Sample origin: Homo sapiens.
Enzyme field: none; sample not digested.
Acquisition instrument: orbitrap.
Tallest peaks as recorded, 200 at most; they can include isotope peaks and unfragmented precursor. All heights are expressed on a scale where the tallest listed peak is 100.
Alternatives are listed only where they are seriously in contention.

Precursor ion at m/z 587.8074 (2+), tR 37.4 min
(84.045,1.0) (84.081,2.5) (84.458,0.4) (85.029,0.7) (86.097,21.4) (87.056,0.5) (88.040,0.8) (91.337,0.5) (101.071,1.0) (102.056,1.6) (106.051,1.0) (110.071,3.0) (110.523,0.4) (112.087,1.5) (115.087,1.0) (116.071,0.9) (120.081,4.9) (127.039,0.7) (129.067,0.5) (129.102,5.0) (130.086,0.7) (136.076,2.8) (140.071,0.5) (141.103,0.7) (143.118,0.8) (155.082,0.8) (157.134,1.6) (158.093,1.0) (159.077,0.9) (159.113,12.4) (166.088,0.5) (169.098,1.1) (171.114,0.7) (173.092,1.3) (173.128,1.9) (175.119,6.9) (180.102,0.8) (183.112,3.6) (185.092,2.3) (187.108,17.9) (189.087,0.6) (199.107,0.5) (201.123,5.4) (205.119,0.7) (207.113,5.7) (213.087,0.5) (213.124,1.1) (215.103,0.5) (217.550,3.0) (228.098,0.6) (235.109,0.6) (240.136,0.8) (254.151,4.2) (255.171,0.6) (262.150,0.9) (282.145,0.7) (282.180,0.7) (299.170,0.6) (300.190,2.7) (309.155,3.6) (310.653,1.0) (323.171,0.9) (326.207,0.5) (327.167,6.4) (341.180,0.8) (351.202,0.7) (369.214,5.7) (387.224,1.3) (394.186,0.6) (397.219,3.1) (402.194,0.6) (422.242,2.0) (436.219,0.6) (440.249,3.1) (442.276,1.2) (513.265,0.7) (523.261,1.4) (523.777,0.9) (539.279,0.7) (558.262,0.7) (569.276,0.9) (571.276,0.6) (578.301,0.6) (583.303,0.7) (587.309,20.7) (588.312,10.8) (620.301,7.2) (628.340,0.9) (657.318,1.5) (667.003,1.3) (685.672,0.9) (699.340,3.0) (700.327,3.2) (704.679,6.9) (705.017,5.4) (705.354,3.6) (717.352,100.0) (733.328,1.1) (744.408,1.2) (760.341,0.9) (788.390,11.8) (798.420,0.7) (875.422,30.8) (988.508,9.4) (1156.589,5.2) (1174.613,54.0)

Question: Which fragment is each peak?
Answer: 175.12 -> y1, 262.15 -> y2, 436.22 -> y4, 620.30 -> y6, 310.65 -> y6++, 717.35 -> y7, 788.39 -> y8, 875.42 -> y9, 988.51 -> y10, 187.11 -> b2, 300.19 -> b3, 387.22 -> b4, 158.09 -> y1-NH3, 699.34 -> y7-H2O, 700.33 -> y7-NH3, 169.10 -> b2-H2O, 282.18 -> b3-H2O, 369.21 -> b4-H2O, 440.25 -> b5-H2O, 159.11 -> a2, 1174.61 -> parent, 159.08 -> int. SA, 173.13 -> int. IS-CO, 183.11 -> int. IS-H2O, 185.09 -> int. PS, 201.12 -> int. IS, 282.15 -> int. PPS, 86.10 -> imm(L/I), 112.09 -> imm(R-NH3)

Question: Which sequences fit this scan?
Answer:
  SVISAPPSSSSR: 0.99

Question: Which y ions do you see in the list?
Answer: y1, y2, y4, y6, y7, y8, y9 and y10.

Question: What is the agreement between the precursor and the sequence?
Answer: We calculate m/z 587.8068, so the error is +1.1 ppm.

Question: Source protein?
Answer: 7SK snRNA methylphosphate capping enzyme (MEPCE, Q7L2J0), residues 350 to 361.